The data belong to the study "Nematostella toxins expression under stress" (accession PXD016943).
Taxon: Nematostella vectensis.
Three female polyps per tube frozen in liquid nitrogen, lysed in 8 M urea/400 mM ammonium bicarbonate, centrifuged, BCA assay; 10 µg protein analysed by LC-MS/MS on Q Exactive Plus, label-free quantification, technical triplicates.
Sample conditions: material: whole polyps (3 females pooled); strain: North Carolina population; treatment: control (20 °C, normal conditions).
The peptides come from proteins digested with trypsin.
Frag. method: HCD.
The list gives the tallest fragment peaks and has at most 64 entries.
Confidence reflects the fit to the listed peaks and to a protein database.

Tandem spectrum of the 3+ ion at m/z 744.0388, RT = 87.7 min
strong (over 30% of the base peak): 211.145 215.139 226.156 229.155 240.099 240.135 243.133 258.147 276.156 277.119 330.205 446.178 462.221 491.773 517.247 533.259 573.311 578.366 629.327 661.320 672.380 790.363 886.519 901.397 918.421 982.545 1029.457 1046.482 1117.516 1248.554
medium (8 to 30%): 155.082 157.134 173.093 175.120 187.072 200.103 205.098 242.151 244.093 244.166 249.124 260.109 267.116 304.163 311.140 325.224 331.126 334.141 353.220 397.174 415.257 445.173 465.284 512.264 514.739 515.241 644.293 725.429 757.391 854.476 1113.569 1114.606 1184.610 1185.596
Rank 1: PKPAAIFEQMAQQEQAGEEK - very strong
Calculated mass: 2229.0736 Da
Precursor mass error: +9.4 ppm
Explained intensity: 60%
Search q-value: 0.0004
Protein match: Tropomyosin (NEMVEDRAFT_v1g210012, A7SC63)
Position in protein: 254-273
Protein's organism: Nematostella vectensis
Neutral mass: 2229.095 Da
Order not shown by the fragments: P1-K2, P3-A5, G17-E18, E19-K20
Explained peaks: y2+ (276.156), y4+ (462.221), y5+ (533.259), y6+ (661.320), y7+ (790.363), y8+ (918.421), y9+ (1046.482), y10+ (1117.516), y11+ (1248.554), b2+ (226.156), b5+ (465.284), b6+ (578.366), b7+ (725.429), b8+ (854.476), b9+ (982.545), b9++ (491.773), b10+ (1113.569), b11+ (1184.610), y2-H2O+ (258.147), y5-H2O+ (515.241), y6-NH3+ (644.293), y8-NH3+ (901.397), y9-NH3+ (1029.457), y9-H2O++ (514.739), int. GE (187.072), int. AQ (200.103), int. PAA (240.135), int. FE-CO (249.124), int. QM (260.109), int. FE (277.119), int. PAAI (353.220), int. PAAIFE (629.327)